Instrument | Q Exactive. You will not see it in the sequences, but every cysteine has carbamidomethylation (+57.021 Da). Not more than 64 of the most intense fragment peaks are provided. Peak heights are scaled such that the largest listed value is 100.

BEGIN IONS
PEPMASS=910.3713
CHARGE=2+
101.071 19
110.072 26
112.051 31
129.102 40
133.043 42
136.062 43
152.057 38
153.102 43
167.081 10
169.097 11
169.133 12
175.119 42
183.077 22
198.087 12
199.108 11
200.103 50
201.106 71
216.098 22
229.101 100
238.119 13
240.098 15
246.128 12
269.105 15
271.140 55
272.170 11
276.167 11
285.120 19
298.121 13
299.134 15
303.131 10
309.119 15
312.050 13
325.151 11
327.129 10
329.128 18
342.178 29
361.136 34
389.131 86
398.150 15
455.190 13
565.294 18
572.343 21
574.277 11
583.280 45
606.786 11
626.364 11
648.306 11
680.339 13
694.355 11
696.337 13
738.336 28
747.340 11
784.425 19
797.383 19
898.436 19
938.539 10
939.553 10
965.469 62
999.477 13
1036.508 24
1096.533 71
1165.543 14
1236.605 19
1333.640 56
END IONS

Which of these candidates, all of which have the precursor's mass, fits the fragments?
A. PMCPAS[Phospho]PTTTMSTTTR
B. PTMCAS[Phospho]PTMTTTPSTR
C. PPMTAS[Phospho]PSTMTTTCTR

Answer: A

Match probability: 99%
Fragment annotation: 133.043 (imm(C(cam))), 175.119 (y1), 201.106 (a2), 229.101 (b2), 276.167 (y2), 329.128 (CPA internal), 361.136 (a3), 389.131 (b3), 565.294 (y5), 583.280 (y11-98(2+)), 696.337 (y6), 747.340 (y14-98(2+)), 797.383 (y7), 898.436 (y8), 999.477 (y9), 1096.533 (y10), 1165.543 (y11-98), 1333.640 (y13-98)